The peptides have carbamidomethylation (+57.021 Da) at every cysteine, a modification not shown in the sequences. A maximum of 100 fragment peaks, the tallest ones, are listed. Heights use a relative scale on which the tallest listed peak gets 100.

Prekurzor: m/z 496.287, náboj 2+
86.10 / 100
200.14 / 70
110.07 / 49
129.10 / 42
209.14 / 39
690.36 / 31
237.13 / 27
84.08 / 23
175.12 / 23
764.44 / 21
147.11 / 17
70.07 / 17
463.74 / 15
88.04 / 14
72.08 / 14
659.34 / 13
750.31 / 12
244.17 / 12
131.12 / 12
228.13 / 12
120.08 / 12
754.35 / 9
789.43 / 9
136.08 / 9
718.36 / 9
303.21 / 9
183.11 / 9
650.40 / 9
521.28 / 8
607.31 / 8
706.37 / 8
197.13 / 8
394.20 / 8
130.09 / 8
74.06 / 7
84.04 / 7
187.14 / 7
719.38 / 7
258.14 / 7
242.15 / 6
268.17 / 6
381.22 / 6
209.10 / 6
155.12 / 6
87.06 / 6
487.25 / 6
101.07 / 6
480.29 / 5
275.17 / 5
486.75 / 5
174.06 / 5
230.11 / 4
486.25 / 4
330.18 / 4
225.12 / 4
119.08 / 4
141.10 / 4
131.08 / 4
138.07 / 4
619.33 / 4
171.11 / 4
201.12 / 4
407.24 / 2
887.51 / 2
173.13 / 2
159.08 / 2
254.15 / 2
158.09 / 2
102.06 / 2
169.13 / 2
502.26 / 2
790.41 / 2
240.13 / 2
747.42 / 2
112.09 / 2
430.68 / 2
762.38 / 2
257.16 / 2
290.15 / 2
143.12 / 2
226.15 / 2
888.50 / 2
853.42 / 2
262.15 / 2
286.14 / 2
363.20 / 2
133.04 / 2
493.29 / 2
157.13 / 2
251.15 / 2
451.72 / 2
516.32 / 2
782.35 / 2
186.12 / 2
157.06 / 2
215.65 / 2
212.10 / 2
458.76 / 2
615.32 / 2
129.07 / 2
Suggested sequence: NINGIVHPK
Conf.: 0.99
Modified residues: none
Formula: C44H74N14O12
Bonds covered: 6 of 8
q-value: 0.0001
From protein: Pentatricopeptide repeat-containing protein 2, mitochondrial (100121091, A0A7M7LJG7)
Protein positions: 182-190
Species: Nasonia vitripennis
Peak labels: immonium P at 70.07 | immonium V at 72.08 | immonium K-NH3 at 84.08 | immonium L/I at 86.10 | a1 at 87.06 | immonium H at 110.07 | y1-H2O at 129.10 | y1-NH3 at 130.09 | y1 at 147.11 | a2 at 200.14 | y2-H2O at 226.15 | b2 at 228.13 | y2 at 244.17 | y3 at 381.22 | y4 at 480.29 | y6 at 650.40 | y7 at 764.44

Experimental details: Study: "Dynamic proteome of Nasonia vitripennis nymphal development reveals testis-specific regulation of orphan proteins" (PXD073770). The sample originates from Nasonia vitripennis. The proteins were cleaved with trypsin. Acquired on Q Exactive HF.